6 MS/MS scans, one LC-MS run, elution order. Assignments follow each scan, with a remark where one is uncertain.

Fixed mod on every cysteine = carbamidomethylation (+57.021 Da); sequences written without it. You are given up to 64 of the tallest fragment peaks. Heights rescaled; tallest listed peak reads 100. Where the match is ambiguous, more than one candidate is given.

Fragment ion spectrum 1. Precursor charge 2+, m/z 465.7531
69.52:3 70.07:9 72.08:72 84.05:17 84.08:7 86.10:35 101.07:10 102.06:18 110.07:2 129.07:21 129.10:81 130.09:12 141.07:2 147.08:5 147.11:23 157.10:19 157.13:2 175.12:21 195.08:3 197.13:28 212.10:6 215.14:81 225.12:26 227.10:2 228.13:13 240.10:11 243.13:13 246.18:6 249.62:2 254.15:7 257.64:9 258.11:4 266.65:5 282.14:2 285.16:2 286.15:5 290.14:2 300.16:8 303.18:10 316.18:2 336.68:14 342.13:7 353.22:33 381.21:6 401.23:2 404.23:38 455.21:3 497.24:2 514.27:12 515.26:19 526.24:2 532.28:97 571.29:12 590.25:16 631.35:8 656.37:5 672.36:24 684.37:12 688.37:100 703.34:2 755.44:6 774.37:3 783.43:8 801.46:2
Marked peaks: no assignments
Proposed peptides: not identified

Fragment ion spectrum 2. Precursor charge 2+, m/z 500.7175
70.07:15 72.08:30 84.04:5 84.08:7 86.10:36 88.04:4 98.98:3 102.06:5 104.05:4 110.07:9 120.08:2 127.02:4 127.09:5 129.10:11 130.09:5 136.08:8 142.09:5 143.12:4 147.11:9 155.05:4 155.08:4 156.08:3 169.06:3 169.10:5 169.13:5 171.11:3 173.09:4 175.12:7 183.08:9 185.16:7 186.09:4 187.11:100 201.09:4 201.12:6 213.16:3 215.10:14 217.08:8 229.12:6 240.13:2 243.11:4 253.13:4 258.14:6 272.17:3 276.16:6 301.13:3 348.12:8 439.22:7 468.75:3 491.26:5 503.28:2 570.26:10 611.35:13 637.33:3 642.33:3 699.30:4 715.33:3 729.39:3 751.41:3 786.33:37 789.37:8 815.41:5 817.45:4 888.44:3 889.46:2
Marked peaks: y1+ = 147.11 | y2+ = 276.16 | y3+ = 439.22 | y4+ = 570.26 | y5+ = 699.30 | y6+ = 786.33 | b2+ = 215.10 | y1-H2O+ = 129.10 | y1-NH3+ = 130.09 | y2-H2O+ = 258.14 | a1+ = 88.04 | a2+ = 187.11 | internal SE = 217.08 | internal SEM = 348.12 | Imm-V = 72.08 | Imm-E-H2O = 84.04 | Imm-K-NH3 = 84.08 | Imm-E = 102.06 | Imm-M = 104.05 | Imm-Y = 136.08
Proposed peptides:
#1 DVSEMYEK: 95%
Elemental formula: C42H65N9O17S
Backbone bonds with an ion: 6 of 7

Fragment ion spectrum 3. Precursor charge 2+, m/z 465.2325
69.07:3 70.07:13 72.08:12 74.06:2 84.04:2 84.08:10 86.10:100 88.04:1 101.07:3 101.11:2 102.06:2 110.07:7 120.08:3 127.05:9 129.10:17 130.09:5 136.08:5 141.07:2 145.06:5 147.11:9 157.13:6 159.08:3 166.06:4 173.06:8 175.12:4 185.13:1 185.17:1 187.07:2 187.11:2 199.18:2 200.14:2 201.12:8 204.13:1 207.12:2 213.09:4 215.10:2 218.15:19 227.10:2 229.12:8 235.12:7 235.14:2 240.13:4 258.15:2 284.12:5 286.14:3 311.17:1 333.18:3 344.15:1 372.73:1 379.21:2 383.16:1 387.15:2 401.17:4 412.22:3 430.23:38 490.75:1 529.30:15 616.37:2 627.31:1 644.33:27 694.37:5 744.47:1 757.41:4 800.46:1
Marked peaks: y1+ = 147.11 | y2+ = 218.15 | y7+ = 757.41 | y7++ = 379.21 | b2+ = 173.06 | b4+ = 387.15 | y1-H2O+ = 129.10 | y1-NH3+ = 130.09 | y2-H2O+ = 200.14 | y2-NH3+ = 201.12 | a2+ = 145.06 | Imm-P = 70.07 | Imm-V = 72.08 | Imm-E-H2O = 84.04 | Imm-K-NH3 = 84.08 | Imm-D = 88.04 | Imm-K = 101.11 | Imm-E = 102.06
Proposed peptides:
#1 GDVDVPEAK: 55%
#2 other: 45%

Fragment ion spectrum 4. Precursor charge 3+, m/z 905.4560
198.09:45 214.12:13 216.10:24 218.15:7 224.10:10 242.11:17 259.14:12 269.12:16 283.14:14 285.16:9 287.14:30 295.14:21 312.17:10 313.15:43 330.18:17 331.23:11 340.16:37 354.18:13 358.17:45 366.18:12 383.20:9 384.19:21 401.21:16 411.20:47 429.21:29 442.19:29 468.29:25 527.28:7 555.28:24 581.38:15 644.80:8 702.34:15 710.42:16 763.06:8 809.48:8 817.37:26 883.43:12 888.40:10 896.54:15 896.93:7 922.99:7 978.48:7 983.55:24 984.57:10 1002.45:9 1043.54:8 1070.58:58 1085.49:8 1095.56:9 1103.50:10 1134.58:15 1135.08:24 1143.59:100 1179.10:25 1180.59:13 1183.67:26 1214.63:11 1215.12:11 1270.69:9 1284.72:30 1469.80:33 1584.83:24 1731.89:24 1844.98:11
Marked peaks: no assignments
Proposed peptides: no reliable match

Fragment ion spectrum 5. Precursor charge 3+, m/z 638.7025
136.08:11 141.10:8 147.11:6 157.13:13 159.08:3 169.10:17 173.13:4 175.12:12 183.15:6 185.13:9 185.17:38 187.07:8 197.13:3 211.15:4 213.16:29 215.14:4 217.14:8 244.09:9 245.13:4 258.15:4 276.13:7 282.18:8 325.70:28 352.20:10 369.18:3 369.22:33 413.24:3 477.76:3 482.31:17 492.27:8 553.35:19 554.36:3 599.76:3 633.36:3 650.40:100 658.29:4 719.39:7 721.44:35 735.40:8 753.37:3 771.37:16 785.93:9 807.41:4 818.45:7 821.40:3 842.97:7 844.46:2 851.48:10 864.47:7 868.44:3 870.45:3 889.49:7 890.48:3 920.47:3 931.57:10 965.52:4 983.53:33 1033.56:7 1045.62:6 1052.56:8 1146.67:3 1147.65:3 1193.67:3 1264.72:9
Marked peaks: no assignments
Proposed peptides: no confident match

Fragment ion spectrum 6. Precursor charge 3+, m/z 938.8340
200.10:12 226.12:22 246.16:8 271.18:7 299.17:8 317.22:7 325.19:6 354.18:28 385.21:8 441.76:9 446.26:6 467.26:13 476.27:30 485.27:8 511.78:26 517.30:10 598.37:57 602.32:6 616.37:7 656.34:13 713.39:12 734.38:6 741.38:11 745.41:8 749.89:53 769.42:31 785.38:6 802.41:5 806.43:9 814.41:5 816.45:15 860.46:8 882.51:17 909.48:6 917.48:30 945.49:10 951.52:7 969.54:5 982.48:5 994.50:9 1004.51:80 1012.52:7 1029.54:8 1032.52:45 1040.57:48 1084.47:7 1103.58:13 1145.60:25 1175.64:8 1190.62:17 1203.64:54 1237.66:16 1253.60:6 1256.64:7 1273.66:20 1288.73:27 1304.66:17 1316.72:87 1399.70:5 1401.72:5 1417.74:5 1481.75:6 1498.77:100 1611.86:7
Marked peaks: no assignments
Proposed peptides: unidentified
Seems to contain ions of: VPHATEVPYPVQMEPNLVIEFYSR/3 at m/z 939.14, with b7+ = 734.38 | y6+ = 814.41 | b9+ = 994.50 | b11+ = 1190.62 | y10+ = 1237.66

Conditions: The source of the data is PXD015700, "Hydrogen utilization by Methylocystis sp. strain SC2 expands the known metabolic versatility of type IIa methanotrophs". Material from Methylocystis hydrogenophila was analysed. The study tests whether the type IIa methanotroph Methylocystis sp. strain SC2 can use hydrogen together with methane to raise biomass and protein yield. Cultures were grown at different CH4/O2 ratios with or without added H2, and their proteomes were compared by label-free proteomics. Peptides were produced with trypsin as the protease. Acquisition was done on Q Exactive.